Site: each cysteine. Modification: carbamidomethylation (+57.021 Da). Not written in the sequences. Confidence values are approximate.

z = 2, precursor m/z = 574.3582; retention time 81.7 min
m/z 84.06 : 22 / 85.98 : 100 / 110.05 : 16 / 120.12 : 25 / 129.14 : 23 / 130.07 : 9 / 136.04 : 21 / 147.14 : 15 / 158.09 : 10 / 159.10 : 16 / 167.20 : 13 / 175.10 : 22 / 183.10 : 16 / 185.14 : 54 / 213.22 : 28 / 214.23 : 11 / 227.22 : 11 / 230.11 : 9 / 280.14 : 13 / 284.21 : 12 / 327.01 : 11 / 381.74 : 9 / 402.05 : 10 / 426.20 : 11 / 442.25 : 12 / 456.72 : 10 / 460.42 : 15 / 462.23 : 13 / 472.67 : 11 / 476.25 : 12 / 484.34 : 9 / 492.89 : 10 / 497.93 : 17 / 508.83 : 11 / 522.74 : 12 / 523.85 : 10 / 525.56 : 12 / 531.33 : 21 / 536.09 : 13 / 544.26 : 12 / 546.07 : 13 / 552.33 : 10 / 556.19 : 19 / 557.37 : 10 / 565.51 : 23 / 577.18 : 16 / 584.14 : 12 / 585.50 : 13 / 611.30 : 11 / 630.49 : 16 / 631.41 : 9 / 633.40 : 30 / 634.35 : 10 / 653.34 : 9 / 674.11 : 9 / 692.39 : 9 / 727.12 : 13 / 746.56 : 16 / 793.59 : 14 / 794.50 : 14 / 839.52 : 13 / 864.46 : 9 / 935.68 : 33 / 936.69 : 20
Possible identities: {"LVAAYVASLLK": 0.99}
PTMs: none | Intensity explained: 30% | Bond coverage: 7 of 10 | Protein match: Myosin I (TGME49_230980, S8F673) | Residues: 1505-1515 | Taxon: Toxoplasma gondii | Order not fixed by the main ion series: L1-V2, S8-L10
Fragment annotation: 147.14 is y1 | 460.42 is y4 | 531.33 is y5 | 630.49 is y6 | 793.59 is y7 | 864.46 is y8 | 935.68 is y9 | 213.22 is b2 | 284.21 is b3 | 129.14 is y1-H2O | 185.14 is a2 | 565.51 is precursor-H2O^2 | 136.04 is immonium Y | 631.41 is y6+i | 936.69 is y9+i

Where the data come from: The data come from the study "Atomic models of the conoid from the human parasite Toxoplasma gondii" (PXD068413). Sample origin: Toxoplasma gondii. Proteins were proteolysed with trypsin. For these measurements the instrument was Orbitrap Eclipse. The fragment scans are low resolution (about ±0.5 m/z).